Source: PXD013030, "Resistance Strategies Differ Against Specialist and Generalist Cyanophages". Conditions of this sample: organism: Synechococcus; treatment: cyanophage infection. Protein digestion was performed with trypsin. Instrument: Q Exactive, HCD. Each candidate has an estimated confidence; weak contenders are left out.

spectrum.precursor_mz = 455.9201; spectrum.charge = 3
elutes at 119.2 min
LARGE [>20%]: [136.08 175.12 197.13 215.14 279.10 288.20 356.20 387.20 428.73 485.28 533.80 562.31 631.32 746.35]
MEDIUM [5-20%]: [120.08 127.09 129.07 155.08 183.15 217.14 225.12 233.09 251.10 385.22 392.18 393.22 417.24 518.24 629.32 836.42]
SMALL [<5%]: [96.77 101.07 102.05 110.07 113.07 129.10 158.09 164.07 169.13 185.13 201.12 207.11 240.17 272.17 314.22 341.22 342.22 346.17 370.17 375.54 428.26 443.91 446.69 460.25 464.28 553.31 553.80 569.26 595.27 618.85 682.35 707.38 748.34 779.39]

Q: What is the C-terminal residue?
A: Arginine, R.

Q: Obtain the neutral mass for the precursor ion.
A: Computed: 1364.738 Da. Method: (m/z − 1.00728) × 3.

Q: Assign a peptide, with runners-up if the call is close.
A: EIGPIARPDEIR (99%)

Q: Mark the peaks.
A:
175.12 → y1 +R
288.20 → y2 +I
417.24 → y3 +E
629.32 → y5 +PD
428.73 → y7 2+ +AR
485.28 → y8 2+ +I
533.80 → y9 2+ +P
356.20 → y9 3+
562.31 → y10 2+ +G
618.85 → y11 2+ +I
158.09 → y1-NH3
553.31 → y10-H2O 2+
553.80 → y10-NH3 2+
225.12 → b2-H2O
102.05 → a1
215.14 → a2
127.09 → int GP-CO
155.08 → int GP
185.13 → int IA